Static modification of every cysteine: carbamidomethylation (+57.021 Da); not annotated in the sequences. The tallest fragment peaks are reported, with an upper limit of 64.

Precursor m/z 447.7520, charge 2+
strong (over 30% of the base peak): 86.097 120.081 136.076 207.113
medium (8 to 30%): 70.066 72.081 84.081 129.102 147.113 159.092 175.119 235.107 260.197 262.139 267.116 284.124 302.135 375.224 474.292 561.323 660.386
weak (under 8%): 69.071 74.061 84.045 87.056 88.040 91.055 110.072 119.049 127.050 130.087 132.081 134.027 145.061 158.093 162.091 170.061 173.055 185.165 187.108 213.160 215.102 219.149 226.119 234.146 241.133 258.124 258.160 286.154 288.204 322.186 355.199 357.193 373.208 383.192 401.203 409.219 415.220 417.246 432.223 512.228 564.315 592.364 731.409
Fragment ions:
  147.113 y1+
  260.197 y2+
  561.323 y5+
  660.386 y6+
  235.107 b2+
  129.102 y1-H2O+
  130.087 y1-NH3+
  322.186 y6-NH3++
  207.113 a2+
  185.165 int(VI-CO)
  187.108 int(SV)
  213.160 int(VI)
  215.102 int(VD)
  284.124 int(VDS-H2O)
  302.135 int(VDS)
  401.203 int(VDSV)
  415.220 int(DSVI)
  72.081 immonium V
  84.081 immonium K-NH3
  86.097 immonium L/I
  88.040 immonium D
  120.081 immonium F
Best candidate: SFVDSVIK (0.90)
Mods: none | Elemental formula: C41H67N9O13 | Theoretical neutral mass: 893.4858 Da | Explained intensity: 57% | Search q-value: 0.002 | Taxon: Trichuris suis

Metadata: Species sampled: Trichuris suis. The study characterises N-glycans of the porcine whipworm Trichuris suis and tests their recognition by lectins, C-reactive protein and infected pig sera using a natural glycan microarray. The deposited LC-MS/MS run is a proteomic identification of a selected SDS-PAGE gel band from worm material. SDS-PAGE band excised, reduced, alkylated, in-gel trypsin digestion; nano-LC on Acclaim PepMap C18 (25 cm) with acetonitrile/formic acid gradient; Q Exactive HF Orbitrap, positive mode, top-10 HCD data-dependent acquisition. Proteolytic enzyme: trypsin.